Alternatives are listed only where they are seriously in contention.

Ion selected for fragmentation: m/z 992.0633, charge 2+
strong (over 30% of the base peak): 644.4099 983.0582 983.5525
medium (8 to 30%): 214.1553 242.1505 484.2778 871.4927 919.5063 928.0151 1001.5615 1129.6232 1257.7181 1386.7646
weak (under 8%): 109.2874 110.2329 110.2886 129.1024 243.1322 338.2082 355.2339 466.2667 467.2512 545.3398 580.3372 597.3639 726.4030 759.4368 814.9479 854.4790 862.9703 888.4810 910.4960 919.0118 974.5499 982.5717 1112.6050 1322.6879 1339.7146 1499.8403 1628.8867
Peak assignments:
- 545.3398: y4
- 644.4099: y5 +V
- 759.4368: y6 +D
- 888.4810: y7 +E
- 1001.5615: y8 +L
- 1129.6232: y9 +Q
- 1257.7181: y10 +K
- 1386.7646: y11 +E
- 1499.8403: y12 +L
- 1628.8867: y13 +E
- 814.9479: y13++
- 871.4927: y14++ +L
- 242.1505: b2 +QI
- 355.2339: b3 +L
- 484.2778: b4 +E
- 597.3639: b5 +L
- 726.4030: b6 +E
- 982.5717: b8 +KQ
- 1339.7146: b11 +LED
- 919.0118: b15++
- 129.1024: y1-H2O
- 1112.6050: y9-NH3
- 862.9703: y14-NH3++
- 919.5063: y15-NH3++
- 338.2082: b3-NH3
- 466.2667: b4-H2O
- 467.2512: b4-NH3
- 580.3372: b5-NH3
- 1322.6879: b11-NH3
- 910.4960: b15-NH3++
- 214.1553: a2
- 983.0582: precursor-H2O++
- 983.5525: precursor-NH3++
- 243.1322: LE internal
Proposed peptide: QILELEKQLEDVRELK, probability 99%
Modifications: none
Precursor mass error: +3.6 ppm
Share of listed intensity explained: 92%
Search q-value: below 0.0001
Protein: ATPase AAA-2 domain protein (Celly_2413, F0RHG4)
Position in protein: 444-459
Taxon: Cellulophaga lytica
Neutral mass: 1982.112 Da
Order not fixed by the main ion series: Q1-I2, R13-L15

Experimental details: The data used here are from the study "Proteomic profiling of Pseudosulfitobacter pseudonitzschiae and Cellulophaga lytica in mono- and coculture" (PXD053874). The study covers Cellulophaga lytica and Pseudosulfitobacter pseudonitzschiae. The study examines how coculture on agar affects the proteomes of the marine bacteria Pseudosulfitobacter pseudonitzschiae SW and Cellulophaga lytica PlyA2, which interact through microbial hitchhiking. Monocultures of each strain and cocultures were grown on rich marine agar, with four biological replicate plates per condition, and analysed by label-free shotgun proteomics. Recorded for this sample: material: cells from agar colonies; medium: RMAR agar (1.2% agar). Protease for the digest: trypsin. Setup: Orbitrap Exploris 480, HCD.